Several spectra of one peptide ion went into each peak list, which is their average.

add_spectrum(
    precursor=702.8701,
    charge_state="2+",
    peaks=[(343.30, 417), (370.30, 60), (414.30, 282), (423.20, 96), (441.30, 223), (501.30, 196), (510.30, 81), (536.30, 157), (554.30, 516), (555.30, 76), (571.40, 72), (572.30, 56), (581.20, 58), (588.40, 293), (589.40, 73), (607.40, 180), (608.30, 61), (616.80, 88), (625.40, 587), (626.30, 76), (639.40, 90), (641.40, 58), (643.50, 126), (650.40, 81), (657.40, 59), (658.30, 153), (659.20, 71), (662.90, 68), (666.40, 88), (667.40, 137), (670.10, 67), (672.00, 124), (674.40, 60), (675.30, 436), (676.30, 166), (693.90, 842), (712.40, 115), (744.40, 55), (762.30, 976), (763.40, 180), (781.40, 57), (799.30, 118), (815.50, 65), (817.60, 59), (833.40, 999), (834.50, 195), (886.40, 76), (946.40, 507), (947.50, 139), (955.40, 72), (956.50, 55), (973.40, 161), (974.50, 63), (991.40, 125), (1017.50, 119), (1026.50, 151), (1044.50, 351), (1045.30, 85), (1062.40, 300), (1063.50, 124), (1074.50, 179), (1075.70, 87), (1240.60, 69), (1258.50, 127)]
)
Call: ATGTGALASSSSAPVK 99%
Explained intensity: 85%
Cleavages seen: 13 of 15
Protein match: Thioredoxin-like protein 1 (txl1, Q9USR1)
Taxon: Schizosaccharomyces pombe
Stretches of unproven order: G3-T4, P14-V15
Ions assigned:
  343.30 y(3)+
  370.30 b(5)-H2O+
  414.30 y(4)+
  441.30 b(6)-H2O+
  501.30 y(5)+
  554.30 b(7)-H2O+
  555.30 b(7)-H2O+ iso1
  571.40 y(6)-NH3+
  588.40 y(6)+ or y(13)++
  616.80 y(14)++
  625.40 b(8)-H2O+
  626.30 b(8)-H2O+ iso1
  643.50 b(8)+
  657.40 y(7)-H2O+
  658.30 y(7)-NH3+ or y(15)-H2O++
  667.40 y(15)++
  675.30 y(7)+
  676.30 y(7)+ iso1
  693.90 prec-H2O++
  712.40 b(9)-H2O+
  744.40 y(8)-H2O+
  762.30 y(8)+
  763.40 y(8)+ iso1
  799.30 b(10)-H2O+
  815.50 y(9)-H2O+
  817.60 b(10)+
  833.40 y(9)+
  834.50 y(9)+ iso1
  886.40 b(11)-H2O+
  946.40 y(10)+
  947.50 y(10)+ iso1
  973.40 b(12)-H2O+
  974.50 b(12)-H2O+ iso1
  991.40 b(12)+
  1017.50 y(11)+
  1044.50 b(13)-H2O+
  1045.30 b(13)-H2O+ iso1
  1062.40 b(13)+
  1063.50 b(13)+ iso1
  1074.50 y(12)+
  1075.70 y(12)+ iso1
  1240.60 b(15)-H2O+
  1258.50 b(15)+

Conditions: The sample under study is from Schizosaccharomyces pombe. The data were collected using CID fragmentation. Expect fragment mass errors of up to 0.5 m/z.